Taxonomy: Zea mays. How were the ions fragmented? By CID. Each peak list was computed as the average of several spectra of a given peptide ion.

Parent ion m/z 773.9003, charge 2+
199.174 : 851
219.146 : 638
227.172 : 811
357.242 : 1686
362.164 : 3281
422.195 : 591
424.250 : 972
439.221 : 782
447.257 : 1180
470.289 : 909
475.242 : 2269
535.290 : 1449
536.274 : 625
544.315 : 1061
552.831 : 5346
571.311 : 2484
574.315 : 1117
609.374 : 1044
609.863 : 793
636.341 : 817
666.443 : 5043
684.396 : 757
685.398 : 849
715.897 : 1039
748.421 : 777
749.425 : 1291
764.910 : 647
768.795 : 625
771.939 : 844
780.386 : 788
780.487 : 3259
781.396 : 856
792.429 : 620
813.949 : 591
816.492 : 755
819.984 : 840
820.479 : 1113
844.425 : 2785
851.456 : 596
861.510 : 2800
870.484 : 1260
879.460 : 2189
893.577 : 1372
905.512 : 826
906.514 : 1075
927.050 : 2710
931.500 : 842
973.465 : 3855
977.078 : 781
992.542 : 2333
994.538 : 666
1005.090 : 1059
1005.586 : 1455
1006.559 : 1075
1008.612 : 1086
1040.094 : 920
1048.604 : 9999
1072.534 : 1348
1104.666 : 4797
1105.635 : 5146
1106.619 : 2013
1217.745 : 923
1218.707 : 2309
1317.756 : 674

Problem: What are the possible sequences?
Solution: FVDLVEC[Carbamidomethyl]LPDIAR
Match probability: 99%

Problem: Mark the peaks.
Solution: 219.146 = a2, 362.164 = b3, 447.257 = a4, 475.242 = b4, 571.311 = y5, 574.315 = b5, 684.396 = y6, 844.425 = y7, 973.465 = y8, 1072.534 = y9

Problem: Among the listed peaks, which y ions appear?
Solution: y5, y6, y7, y8 and y9.

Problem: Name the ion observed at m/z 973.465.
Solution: m/z 973.465 is assigned as y8, that is, the last 8 residues (ECLPDIAR), charge 1+.